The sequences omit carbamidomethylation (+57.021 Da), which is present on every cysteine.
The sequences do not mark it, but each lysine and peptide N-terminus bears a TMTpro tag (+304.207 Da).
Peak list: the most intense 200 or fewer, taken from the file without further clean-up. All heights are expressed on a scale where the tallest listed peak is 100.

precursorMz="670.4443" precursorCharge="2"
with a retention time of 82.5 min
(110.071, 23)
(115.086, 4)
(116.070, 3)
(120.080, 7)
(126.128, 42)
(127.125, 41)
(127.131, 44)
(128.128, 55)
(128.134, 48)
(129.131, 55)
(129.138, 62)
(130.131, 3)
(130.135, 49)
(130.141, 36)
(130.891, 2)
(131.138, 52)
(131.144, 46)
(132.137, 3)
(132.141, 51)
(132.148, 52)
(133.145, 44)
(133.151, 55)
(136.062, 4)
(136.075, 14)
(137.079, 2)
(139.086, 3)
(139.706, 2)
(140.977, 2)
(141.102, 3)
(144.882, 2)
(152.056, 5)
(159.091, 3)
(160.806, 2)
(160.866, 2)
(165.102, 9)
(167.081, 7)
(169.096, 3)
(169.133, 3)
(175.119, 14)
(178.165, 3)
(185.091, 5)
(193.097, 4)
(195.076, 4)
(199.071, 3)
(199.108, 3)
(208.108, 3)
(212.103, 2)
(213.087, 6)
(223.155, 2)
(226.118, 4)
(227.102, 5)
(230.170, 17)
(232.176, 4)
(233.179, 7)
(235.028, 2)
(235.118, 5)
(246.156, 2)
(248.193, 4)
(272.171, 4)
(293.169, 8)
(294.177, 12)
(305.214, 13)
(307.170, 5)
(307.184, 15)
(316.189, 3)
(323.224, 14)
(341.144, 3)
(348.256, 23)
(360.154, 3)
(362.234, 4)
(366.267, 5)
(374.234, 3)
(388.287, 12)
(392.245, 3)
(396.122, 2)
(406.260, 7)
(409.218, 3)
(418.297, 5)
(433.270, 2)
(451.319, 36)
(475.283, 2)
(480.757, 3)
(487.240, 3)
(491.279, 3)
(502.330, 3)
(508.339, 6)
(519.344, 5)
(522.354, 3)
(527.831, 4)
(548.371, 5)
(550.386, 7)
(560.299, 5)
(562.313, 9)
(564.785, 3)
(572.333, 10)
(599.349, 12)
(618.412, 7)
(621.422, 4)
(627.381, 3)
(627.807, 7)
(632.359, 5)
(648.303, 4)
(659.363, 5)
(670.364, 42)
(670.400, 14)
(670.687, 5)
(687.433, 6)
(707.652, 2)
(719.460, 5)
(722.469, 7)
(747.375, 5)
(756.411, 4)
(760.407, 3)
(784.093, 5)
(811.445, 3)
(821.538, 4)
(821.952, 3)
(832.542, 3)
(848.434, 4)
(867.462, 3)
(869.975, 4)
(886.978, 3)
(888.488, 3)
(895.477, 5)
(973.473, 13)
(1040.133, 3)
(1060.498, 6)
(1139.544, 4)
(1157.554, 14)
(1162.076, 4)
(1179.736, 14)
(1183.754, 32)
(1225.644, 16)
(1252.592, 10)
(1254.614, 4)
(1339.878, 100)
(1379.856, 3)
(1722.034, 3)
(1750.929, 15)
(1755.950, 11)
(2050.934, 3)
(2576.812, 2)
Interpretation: TLVTLGK (0.90)
Modified residues: only the fixed ones
Molecular formula: C49[13C]14H112N10[15N]4O16
Bond coverage: 6 of 6
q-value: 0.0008
Species: Rattus norvegicus
Observed mass: 1338.874 Da
Order taken from the database: none
Annotated peaks: p (1339.878) | reporter ion (129.138) | reporter ion (129.131) | reporter ion (133.151) | reporter ion (128.128) | reporter ion (131.138) | reporter ion (132.148) | reporter ion (132.141) | reporter ion (130.135) | reporter ion (128.134) | reporter ion (131.144) | reporter ion (127.131) | reporter ion (133.145) | reporter ion (126.128) | reporter ion (127.125) | reporter ion (130.141) | y_1 (451.319) | whole tag (305.214) | b_3 (618.412) | b_1 (406.260) | y_4 (722.469) | y_2 (508.339) | b_4 (719.460) | b_2 (519.344) | y_3 (621.422) | y_5 (821.538) | reporter ion (132.137) | b_5 (832.542) | reporter ion (130.131)

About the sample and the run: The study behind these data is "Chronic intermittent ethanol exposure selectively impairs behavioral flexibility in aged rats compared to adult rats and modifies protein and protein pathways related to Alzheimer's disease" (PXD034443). In terms of species, the sample is from Rattus norvegicus. Sample conditions: material: hippocampus; time: aged (70 weeks old at start); extract: phosphopeptide enrichment; tmt mix: ethanol gavage and water gavage rats; fraction: 4. Proteins were cut into peptides with trypsin. Spectra from Q Exactive HF.